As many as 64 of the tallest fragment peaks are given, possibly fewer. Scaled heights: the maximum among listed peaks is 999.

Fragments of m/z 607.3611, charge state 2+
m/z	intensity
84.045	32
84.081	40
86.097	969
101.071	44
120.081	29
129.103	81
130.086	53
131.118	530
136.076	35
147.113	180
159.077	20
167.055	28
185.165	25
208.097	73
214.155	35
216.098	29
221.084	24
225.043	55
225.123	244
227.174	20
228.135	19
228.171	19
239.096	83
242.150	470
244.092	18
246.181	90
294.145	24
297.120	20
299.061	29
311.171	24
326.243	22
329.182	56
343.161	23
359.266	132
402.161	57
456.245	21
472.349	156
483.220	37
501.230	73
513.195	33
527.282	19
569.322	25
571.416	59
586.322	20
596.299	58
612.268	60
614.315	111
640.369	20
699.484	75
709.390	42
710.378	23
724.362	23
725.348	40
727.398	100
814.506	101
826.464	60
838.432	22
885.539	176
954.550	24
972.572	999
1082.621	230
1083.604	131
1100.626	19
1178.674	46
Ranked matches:
1. LQSADQVLLVK (0.99)
Chemical formula: C54H96N14O17; Calculated monoisotopic mass: 1212.7078 Da; Share of listed intensity explained: 74%; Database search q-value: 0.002; Neutral mass: 1212.708 Da
What each peak is: 147.113 = y1, 246.181 = y2, 359.266 = y3, 472.349 = y4, 571.416 = y5, 699.484 = y6, 814.506 = y7, 885.539 = y8, 972.572 = y9, 1100.626 = y10, 242.150 = b2, 329.182 = b3, 129.103 = y1-H2O, 130.086 = y1-NH3, 228.171 = y2-H2O, 954.550 = y9-H2O, 1082.621 = y10-H2O, 1083.604 = y10-NH3, 225.123 = b2-NH3, 311.171 = b3-H2O, 724.362 = b7-H2O, 725.348 = b7-NH3, 838.432 = b8-NH3, 214.155 = a2, 159.077 = int. SA, 216.098 = int. QS, 227.174 = int. LL, 228.135 = int. QV, 244.092 = int. DQ, 326.243 = int. VLL, 343.161 = int. DQV, 402.161 = int. QSAD, 456.245 = int. DQVL, 84.045 = Imm-Q-NH3, 84.081 = Imm-K-NH3, 86.097 = Imm-L/I, 101.071 = Imm-Q

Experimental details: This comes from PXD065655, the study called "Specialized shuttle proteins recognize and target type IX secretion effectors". Source organism: Flavobacterium johnsoniae. The sample: strain: CJ1827 (streptomycin-resistant derivative of ATCC 17061); material: cell lysate; medium: Casitone Yeast Extract (CYE); extract: anti-GFP co-immunoprecipitation after DSSO cross-linking. Enzyme used for proteolysis: trypsin. The mass spectrometer used for acquisition was Q Exactive Plus. Fragment peaks have been charge-reduced to 1+ wherever their charge could be determined.